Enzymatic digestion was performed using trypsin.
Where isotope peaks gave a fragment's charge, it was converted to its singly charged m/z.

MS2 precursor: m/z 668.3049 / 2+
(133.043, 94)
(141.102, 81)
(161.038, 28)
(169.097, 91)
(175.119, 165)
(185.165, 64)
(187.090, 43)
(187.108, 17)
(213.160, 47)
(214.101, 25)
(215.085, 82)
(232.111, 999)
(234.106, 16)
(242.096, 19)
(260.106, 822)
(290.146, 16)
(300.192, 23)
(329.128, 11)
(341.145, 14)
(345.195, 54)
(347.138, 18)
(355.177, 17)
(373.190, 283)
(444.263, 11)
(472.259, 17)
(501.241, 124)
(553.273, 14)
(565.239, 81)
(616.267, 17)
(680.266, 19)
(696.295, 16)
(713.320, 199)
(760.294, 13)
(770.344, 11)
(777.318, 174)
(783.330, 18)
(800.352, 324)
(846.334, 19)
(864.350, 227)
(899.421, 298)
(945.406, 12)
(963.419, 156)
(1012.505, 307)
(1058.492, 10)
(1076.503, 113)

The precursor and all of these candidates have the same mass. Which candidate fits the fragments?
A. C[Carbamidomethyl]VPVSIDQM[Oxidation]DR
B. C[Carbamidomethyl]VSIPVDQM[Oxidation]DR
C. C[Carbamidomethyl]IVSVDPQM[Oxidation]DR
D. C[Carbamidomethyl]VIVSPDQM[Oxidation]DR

Choose D, C[Carbamidomethyl]VIVSPDQM[Oxidation]DR.

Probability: 99%
Interpreted peaks:
m/z 133.043: a1
m/z 169.097: internal-VS-H2O
m/z 175.119: y1
m/z 185.165: internal-VI-CO
m/z 187.108: internal-VS
m/z 213.160: internal-VI
m/z 232.111: a2
m/z 242.096: b2-H2O
m/z 260.106: b2
m/z 290.146: y2
m/z 300.192: internal-IVS
m/z 341.145: internal-PDQ
m/z 345.195: a3
m/z 355.177: b3-H2O
m/z 373.190: b3
m/z 444.263: a4
m/z 472.259: b4
m/z 501.241: y4-CH4SO
m/z 565.239: y4
m/z 616.267: y5-CH4SO
m/z 680.266: y5
m/z 713.320: y6-CH4SO
m/z 760.294: y6-NH3
m/z 777.318: y6
m/z 800.352: y7-CH4SO
m/z 846.334: y7-H2O
m/z 864.350: y7
m/z 899.421: b8
m/z 945.406: y8-H2O
m/z 963.419: y8
m/z 1012.505: y9-CH4SO
m/z 1058.492: y9-H2O
m/z 1076.503: y9